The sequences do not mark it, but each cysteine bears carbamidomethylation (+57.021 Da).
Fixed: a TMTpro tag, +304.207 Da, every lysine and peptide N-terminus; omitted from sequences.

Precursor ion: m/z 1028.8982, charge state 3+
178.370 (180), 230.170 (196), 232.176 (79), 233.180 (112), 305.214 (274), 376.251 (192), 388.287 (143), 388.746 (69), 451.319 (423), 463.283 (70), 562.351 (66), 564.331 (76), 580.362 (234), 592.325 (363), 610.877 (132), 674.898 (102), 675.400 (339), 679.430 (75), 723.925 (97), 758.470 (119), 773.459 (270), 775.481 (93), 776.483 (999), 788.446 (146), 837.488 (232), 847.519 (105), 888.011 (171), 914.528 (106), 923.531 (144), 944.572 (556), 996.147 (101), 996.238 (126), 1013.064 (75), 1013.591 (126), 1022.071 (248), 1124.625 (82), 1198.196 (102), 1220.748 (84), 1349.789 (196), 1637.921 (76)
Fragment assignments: 305.214 whole tag | 376.251 b1 | 388.746 y4++ | 451.319 y1 | 463.283 b2 | 562.351 y2-H2O | 564.331 a3 | 580.362 y2 | 592.325 b3 | 610.877 b6++ | 675.400 b7++ | 679.430 y3 | 723.925 b8++ | 758.470 y4-H2O | 773.459 b9++ | 776.483 y4 | 788.446 b5 | 837.488 b10++ | 847.519 y5 | 888.011 b11++ | 914.528 b12-H2O++ | 923.531 b12++ | 944.572 y6 | 996.238 prec-H3PO4+++ | 1013.591 y7-H3PO4 | 1022.071 b14-H3PO4++ | 1198.196 y17-H3PO4++ | 1220.748 b6 | 1349.789 b7 | 1637.921 y13-H3PO4
What it could be:
#1 ASEPVKEPVQTAQS[+79.9663]PAPVEK, 0.99
Modified residues: phosphorylation on S14
Elemental formula: C115[13C]21H226N27[15N]6O44P
Calculated mass: 3083.6726 Da
Matched intensity: 84%
Cleavages seen: 17 of 19
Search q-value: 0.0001
Source protein: SR-related and CTD-associated factor 8 (Scaf8, Q6DID3)
Position in protein: 604-623
Observed mass: 3083.673 Da
Order taken from the database: P4-V5, Q13-S14

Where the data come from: The sample is from Mus musculus. Experimental condition: material: pancreas tissue; extract: phosphopeptide enrichment (Fe-NTA). Enzyme used for proteolysis: trypsin. Fragmentation by HCD; spectra measured on Orbitrap Fusion Lumos.